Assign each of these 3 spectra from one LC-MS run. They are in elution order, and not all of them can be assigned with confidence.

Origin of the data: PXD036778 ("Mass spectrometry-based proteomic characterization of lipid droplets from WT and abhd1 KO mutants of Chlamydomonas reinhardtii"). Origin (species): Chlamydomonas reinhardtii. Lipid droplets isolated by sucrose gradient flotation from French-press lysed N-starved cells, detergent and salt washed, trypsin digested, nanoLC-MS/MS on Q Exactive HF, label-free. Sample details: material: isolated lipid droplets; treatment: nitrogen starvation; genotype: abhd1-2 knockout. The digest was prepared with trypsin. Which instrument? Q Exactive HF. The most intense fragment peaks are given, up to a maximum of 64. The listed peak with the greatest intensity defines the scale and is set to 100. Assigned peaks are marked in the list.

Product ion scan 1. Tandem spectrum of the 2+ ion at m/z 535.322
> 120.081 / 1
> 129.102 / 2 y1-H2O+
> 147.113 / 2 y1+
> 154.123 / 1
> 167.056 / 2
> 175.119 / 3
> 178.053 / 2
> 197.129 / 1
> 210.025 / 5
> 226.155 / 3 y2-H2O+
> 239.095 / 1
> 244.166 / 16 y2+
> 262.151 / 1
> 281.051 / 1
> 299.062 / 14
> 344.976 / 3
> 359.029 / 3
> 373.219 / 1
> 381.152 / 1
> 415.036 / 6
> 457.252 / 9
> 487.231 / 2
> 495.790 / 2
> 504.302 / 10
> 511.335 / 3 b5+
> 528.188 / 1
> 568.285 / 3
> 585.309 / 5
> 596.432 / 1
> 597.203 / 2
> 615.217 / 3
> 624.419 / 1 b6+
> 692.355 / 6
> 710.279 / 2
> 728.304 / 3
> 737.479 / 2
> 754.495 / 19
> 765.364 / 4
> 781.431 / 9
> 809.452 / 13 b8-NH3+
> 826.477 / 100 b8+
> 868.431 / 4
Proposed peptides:
1) RLAAVISDPK [0.65]
Precursor neutral mass: 1068.629 Da
Probably co-isolated: NEHM(+15.99)SLPPVQPNRA, 3+, precursor 535.93. Ions: b3+ 381.152, y4+ 457.252, b4+ 528.188, y5+ 585.309, b5+ 615.217, b6+ 728.304, y7+ 781.431

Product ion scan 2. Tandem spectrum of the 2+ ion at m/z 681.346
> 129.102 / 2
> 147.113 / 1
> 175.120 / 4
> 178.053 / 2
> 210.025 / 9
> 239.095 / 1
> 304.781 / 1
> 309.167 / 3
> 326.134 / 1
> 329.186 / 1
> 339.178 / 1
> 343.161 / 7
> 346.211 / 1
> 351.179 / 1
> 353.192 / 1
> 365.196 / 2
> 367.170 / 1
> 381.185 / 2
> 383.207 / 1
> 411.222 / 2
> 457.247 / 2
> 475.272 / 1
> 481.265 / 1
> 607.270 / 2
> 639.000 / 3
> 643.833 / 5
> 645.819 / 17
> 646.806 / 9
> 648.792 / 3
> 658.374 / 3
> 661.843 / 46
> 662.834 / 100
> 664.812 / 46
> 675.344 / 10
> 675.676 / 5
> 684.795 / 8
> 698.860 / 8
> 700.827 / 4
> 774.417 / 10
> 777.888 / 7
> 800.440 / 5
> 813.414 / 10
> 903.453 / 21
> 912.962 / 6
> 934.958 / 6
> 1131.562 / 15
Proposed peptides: unassigned
Precursor neutral mass: 1360.677 Da

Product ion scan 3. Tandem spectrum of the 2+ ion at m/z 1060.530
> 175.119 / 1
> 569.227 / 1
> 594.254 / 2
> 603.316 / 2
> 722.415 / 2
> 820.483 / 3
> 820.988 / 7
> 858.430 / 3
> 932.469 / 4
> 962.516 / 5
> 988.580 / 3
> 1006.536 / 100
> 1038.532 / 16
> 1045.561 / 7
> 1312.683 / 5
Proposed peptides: no peptide assigned
Precursor neutral mass: 2119.045 Da